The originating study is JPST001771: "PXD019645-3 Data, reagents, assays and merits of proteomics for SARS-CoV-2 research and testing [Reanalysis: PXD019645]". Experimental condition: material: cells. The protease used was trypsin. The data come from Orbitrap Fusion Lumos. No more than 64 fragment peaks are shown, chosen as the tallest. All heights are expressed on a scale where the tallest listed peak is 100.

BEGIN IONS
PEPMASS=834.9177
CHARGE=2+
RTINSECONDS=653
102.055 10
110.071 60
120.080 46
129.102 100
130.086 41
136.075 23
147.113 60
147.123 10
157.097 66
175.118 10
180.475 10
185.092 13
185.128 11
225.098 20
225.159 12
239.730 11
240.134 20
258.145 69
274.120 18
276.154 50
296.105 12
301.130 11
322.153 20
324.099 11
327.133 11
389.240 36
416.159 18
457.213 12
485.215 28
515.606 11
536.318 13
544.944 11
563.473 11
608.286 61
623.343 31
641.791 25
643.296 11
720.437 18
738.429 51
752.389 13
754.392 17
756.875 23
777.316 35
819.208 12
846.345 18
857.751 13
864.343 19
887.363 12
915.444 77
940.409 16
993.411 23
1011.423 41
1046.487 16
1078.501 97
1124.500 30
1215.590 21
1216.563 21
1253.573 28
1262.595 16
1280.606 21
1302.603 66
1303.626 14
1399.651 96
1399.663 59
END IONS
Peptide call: GVLPSHYYESFLEK
Match probability: 99%
Modifications: none
Matched intensity: 69%
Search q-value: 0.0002
Order not shown by the fragments: G1-V2
Fragment ions:
- imm E, 102.06
- imm H, 110.07
- imm F, 120.08
- a2, 129.10
- y1-NH3, 130.09
- imm Y, 136.08
- y1, 147.11
- b2, 157.10
- int. PS, 185.09
- int. SH, 225.10
- y2-H2O, 258.15
- y2, 276.15
- int. HY, 301.13
- int. PSH, 322.15
- int. YY, 327.13
- y3, 389.24
- int. PSHY, 485.22
- y4, 536.32
- y9²⁺, 608.29
- y5, 623.34
- y10-NH3²⁺, 643.30
- y6, 752.39
- b7, 754.39
- y12²⁺, 756.88
- int. PSHYYE, 777.32
- y7, 915.44
- b9, 1046.49
- y8, 1078.50
- y9, 1215.59
- b11-H2O, 1262.60
- b11, 1280.61
- y10, 1302.60
- y11, 1399.65